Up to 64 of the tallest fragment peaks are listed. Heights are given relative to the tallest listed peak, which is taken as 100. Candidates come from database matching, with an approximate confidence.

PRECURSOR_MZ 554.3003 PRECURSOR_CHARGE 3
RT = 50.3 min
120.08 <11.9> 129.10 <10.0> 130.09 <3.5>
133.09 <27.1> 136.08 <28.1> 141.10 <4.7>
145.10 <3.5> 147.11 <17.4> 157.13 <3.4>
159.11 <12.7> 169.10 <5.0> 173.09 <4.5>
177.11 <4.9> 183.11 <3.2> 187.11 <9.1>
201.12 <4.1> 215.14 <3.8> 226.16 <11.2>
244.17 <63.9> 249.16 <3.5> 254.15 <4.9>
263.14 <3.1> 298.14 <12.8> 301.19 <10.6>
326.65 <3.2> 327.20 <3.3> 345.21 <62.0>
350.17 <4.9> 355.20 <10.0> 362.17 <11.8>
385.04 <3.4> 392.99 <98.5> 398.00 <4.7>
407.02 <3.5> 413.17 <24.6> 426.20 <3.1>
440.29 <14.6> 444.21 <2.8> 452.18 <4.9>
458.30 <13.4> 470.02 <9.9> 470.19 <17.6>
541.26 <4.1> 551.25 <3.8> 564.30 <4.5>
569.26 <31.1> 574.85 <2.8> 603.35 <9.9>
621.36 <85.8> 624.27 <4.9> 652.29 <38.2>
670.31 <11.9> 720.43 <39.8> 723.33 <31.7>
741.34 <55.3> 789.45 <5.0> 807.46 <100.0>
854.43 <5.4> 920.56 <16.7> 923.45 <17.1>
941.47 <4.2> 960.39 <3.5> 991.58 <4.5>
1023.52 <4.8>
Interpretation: PAEDGVTALSVYLTPK
Probability: 0.99
Formula: C75H121N17O25; Precursor mass error: +4.3 ppm; Intensity explained: 77%; From protein: SH3KBP1-binding protein 1 (SHKBP1, Q8TBC3); Protein positions: 372-387; Taxon: Homo sapiens; Stretches of unproven order: P1-A2
Fragment assignments: 129.10 = y1-H2O; 130.09 = y1-NH3; 136.08 = Imm-Y; 141.10 = a2; 145.10 = internal-TA-CO; 147.11 = y1; 159.11 = internal-SV-CO; 169.10 = b2; 173.09 = internal-TA; 183.11 = internal-VT-H2O; 187.11 = internal-SV; 201.12 = internal-VT; 215.14 = internal-LT; 226.16 = y2-H2O; 244.17 = y2; 263.14 = internal-VY; 298.14 = b3; 327.20 = y3-H2O; 345.21 = y3; 350.17 = internal-SVY; 413.17 = b4; 440.29 = y4-H2O; 452.18 = b5-H2O; 458.30 = y4; 470.19 = b5; 541.26 = a6; 551.25 = b6-H2O; 569.26 = b6; 603.35 = y5-H2O; 621.36 = y5; 652.29 = b7-H2O; 670.31 = b7; 720.43 = y6; 723.33 = b8-H2O; 741.34 = b8; 789.45 = y7-H2O; 807.46 = y7; 854.43 = b9; 920.56 = y8; 923.45 = b10-H2O; 991.58 = y9

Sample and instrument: The sample comes from Homo sapiens. Fragmented using HCD.